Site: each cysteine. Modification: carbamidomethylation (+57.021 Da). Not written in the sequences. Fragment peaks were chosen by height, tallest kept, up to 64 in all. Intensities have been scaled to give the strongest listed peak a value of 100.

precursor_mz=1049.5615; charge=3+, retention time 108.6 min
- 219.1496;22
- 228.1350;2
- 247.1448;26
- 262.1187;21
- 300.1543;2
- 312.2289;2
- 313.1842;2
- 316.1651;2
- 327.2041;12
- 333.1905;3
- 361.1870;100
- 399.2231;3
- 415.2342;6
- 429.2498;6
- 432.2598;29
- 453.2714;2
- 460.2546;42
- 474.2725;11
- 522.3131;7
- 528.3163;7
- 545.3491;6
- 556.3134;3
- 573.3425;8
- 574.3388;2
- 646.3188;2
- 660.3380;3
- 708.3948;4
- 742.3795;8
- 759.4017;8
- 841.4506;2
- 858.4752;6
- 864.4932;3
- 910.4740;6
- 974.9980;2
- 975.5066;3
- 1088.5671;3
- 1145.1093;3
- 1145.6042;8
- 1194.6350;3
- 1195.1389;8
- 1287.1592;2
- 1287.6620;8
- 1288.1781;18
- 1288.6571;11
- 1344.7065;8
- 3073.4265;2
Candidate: VFNVIGEVLNLEPGETIEVTERWPIHR [0.90]
Molecular formula: C143H224N38O42 | Precursor error: +2.1 ppm | Backbone bonds with an ion: 12 of 26 | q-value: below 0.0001 | Residues whose order the peaks leave open: V1-F2, G6-E7, N10-L11, P13-E21, P24-R27
Interpreted peaks: 219.1496 a2 | 228.1350 int(LN) | 247.1448 b2 | 262.1187 int(FN) | 300.1543 int(IGE) | 327.2041 int(NVI) | 333.1905 a3 | 361.1870 b3 | 399.2231 int(VIGE) | 432.2598 a4 | 460.2546 b4 | 474.2725 int(FNVI) | 522.3131 y4 | 556.3134 b5-NH3 | 573.3425 b5 | 708.3948 y5 | 742.3795 b7-NH3 | 759.4017 b7 | 841.4506 b8-NH3 | 858.4752 b8 | 864.4932 y6 | 910.4740 y15²⁺ | 974.9980 y16²⁺ | 975.5066 y16²⁺ 13C | 1088.5671 y18²⁺ | 1145.1093 y19²⁺ | 1194.6350 y20²⁺ | 1287.6620 y22²⁺

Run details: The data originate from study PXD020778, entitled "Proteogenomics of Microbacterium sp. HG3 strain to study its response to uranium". Origin (species): Microbacterium sp. Conditions of this sample: strain: HG3. Proteolysis: trypsin. Note that the instrument was Q Exactive HF.